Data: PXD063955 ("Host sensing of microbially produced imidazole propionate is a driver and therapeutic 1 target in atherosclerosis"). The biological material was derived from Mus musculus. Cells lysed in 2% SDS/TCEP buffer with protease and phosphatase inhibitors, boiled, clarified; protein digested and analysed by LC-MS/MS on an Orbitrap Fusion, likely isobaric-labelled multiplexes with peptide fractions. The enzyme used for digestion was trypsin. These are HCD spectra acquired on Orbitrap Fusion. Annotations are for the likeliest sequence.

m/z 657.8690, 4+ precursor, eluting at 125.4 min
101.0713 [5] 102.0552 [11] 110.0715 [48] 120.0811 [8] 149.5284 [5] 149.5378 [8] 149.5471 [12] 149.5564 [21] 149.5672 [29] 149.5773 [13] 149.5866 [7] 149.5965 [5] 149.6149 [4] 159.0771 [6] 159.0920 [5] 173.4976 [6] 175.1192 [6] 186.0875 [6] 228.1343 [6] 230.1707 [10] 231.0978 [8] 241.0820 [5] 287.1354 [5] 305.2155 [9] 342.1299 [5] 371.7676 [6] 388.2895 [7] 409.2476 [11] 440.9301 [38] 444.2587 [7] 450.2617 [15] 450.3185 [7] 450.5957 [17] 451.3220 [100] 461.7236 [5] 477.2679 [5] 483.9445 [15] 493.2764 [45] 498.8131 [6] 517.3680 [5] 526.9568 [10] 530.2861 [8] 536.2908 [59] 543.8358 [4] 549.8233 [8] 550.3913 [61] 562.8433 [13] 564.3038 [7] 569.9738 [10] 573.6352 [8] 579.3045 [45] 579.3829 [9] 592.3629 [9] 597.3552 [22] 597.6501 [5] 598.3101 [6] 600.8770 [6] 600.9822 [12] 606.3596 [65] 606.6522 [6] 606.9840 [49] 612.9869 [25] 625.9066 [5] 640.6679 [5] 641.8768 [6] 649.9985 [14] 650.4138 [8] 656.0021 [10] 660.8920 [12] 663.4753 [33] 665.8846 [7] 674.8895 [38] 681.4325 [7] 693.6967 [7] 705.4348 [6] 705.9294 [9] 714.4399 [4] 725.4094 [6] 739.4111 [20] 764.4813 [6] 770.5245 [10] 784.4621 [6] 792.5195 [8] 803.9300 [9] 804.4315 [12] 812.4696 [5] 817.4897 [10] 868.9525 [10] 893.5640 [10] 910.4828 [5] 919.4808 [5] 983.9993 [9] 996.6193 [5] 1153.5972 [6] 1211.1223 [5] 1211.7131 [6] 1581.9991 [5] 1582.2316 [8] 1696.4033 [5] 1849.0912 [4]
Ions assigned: Imm-E = 102.0552, Imm-H = 110.0715, internal ET = 231.0978, whole tag = 305.2155, b10³⁺ = 450.2617, b10³⁺ 13C = 450.5957, y1 = 451.3220, b11³⁺ = 493.2764, b6²⁺ = 498.8131, b12³⁺ = 536.2908, y2 = 550.3913, b8²⁺ = 562.8433, b13³⁺ = 579.3045, b9-H2O²⁺ = 597.3552, b9²⁺ = 606.3596, b14³⁺ = 612.9869, b15³⁺ = 656.0021, y3 = 663.4753, b10-H2O²⁺ = 665.8846, b10²⁺ = 674.8895, b16³⁺ = 693.6967, b11²⁺ = 739.4111, b4 = 770.5245, y4 = 792.5195, b12²⁺ = 803.9300, b12²⁺ 13C = 804.4315, y5 = 893.5640, b6 = 996.6193, b9 = 1211.7131
Candidate: (+304.21)-RLPVPEAGSHEEETELVK(+304.21) (99%)
Molecular formula: C103[13C]14H192N26[15N]4O37; Calculated mass: 2627.4416 Da; Precursor error: +2.0 ppm; Share of listed intensity explained: 54%; Backbone bonds with an ion: 12 of 17; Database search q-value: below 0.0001; Measured neutral mass: 2627.447 Da